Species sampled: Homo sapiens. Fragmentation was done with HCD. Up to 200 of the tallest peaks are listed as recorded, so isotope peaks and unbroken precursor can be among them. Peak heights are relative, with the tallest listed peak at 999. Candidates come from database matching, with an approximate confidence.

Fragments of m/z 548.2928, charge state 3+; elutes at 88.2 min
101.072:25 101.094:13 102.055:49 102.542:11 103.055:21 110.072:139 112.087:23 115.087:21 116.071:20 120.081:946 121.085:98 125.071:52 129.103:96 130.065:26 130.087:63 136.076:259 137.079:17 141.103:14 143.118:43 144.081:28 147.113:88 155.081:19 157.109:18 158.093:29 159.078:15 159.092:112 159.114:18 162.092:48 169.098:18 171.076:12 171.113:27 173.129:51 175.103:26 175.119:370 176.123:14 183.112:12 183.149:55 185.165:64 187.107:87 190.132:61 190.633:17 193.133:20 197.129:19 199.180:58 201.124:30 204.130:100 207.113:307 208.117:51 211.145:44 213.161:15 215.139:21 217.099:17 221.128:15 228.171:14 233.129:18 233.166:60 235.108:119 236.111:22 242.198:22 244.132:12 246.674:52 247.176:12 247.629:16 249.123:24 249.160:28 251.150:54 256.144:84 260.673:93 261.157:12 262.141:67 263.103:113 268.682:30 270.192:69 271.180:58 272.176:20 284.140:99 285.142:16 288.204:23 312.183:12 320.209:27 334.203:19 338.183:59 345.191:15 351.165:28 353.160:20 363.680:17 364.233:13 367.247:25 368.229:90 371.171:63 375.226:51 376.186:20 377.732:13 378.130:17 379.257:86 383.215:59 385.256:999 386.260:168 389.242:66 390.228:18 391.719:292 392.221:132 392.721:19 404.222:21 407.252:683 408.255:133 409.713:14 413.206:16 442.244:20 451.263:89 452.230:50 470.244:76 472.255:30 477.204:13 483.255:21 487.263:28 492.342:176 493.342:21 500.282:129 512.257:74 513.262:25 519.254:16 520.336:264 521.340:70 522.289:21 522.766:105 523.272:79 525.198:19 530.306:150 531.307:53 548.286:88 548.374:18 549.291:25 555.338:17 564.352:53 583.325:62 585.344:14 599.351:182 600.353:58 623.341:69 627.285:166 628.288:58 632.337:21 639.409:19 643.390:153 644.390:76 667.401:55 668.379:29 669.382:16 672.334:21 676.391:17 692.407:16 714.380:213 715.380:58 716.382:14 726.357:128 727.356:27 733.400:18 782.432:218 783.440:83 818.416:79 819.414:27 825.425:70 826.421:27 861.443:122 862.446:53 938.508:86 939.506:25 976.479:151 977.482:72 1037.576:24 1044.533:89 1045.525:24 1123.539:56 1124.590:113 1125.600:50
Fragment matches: 175.12 y1 +R, 288.20 y2 +L, 385.26 y3 +P, 193.13 y3²⁺, 500.28 y4 +D, 599.35 y5 +V, 714.38 y6 +D, 861.44 y7 +F, 976.48 y8 +D, 1123.54 y9 +F, 270.19 b2 +RL, 407.25 b3 +H, 204.13 b3²⁺, 520.34 b4 +I, 260.67 b4²⁺, 667.40 b5 +F, 334.20 b5²⁺, 782.43 b6 +D, 391.72 b6²⁺, 1044.53 b8 +FD, 522.77 b8²⁺, 157.11 y1-H2O, 158.09 y1-NH3, 271.18 y2-NH3, 367.25 y3-H2O, 368.23 y3-NH3, 483.26 y4-NH3, 389.24 b3-H2O, 390.23 b3-NH3, 242.20 a2, 379.26 a3, 492.34 a4, 639.41 a5, 183.15 int. PL-CO, 211.15 int. PL, 235.11 int. FD-CO, 251.15 int. LH, 263.10 int. FD, 364.23 int. LHI, 376.19 int. IFD, 378.13 int. DFD, 525.20 int. FDFD, 110.07 imm H, 112.09 imm R-NH3, 120.08 imm F, 121.09 imm F iso1, 176.12 y1 iso1, 236.11 int. FD-CO iso1, 386.26 y3 iso1, 392.22 b6²⁺ iso1, 392.72 b6²⁺ iso2, 408.26 b3 iso1, 493.34 a4 iso1, 521.34 b4 iso1, 523.27 b8²⁺ iso1, 600.35 y5 iso1, 715.38 y6 iso1, 716.38 y6 iso2, 783.44 b6 iso1, 862.45 y7 iso1, 977.48 y8 iso1
Top hit: RLHIFDFDVDPLR [99%]
Monoisotopic mass: 1641.8627 Da
Mass error: -3.7 ppm
Share of listed intensity explained: 59%
Species: Homo sapiens
Observed mass: 1641.857 Da
Order not fixed by the main ion series: R1-L2